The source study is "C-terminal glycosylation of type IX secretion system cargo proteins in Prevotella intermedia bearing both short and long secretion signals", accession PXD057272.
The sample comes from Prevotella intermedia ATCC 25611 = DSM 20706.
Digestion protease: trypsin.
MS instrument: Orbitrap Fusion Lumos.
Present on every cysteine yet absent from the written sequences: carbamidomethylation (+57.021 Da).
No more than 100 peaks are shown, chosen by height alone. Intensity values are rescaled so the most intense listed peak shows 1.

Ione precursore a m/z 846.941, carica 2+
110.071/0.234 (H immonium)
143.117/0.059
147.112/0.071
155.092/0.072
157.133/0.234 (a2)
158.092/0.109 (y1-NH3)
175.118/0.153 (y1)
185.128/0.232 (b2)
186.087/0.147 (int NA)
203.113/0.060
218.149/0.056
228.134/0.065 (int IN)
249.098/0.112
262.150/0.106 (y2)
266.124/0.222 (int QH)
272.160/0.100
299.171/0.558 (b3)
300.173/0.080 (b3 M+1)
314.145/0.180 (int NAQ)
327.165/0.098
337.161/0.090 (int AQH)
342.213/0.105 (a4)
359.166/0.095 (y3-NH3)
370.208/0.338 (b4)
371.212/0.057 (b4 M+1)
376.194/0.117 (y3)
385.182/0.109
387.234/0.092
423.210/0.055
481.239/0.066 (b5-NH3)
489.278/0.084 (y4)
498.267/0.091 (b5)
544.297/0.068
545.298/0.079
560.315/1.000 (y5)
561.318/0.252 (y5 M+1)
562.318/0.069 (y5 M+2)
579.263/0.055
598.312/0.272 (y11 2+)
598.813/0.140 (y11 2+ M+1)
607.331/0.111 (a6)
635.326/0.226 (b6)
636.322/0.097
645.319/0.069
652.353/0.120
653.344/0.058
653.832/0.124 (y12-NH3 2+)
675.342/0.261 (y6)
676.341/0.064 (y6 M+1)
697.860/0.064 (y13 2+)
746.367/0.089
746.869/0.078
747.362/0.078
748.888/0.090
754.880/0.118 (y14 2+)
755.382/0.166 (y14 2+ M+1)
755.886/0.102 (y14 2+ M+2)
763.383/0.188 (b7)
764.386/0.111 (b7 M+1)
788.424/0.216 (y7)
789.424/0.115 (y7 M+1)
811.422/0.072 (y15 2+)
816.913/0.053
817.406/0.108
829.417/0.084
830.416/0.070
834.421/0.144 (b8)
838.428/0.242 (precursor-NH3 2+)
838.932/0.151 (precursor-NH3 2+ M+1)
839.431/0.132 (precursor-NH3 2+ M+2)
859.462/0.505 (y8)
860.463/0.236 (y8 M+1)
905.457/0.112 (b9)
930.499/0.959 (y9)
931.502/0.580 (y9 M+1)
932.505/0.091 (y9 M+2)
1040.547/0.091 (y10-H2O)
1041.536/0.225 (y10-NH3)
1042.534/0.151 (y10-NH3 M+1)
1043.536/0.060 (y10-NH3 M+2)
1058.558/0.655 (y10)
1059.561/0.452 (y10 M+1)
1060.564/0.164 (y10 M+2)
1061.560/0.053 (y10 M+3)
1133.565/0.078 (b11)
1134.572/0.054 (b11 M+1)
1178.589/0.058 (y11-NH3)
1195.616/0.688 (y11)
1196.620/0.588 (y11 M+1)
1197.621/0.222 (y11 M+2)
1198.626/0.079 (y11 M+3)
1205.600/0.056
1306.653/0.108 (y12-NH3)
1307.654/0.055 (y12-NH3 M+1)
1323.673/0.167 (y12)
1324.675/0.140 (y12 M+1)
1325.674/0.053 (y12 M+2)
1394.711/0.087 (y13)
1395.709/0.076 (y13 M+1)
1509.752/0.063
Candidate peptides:
#1 AINAQHQAALDALNSR - 0.99
Modified residues: none
Chemical formula: C70H117N25O24
Explained intensity: 87%
Backbone bonds with an ion: 15 of 15
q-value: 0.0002
Precursor neutral mass: 1691.867 Da
Peptide ends: one end was not made by the enzyme
Order taken from the database: none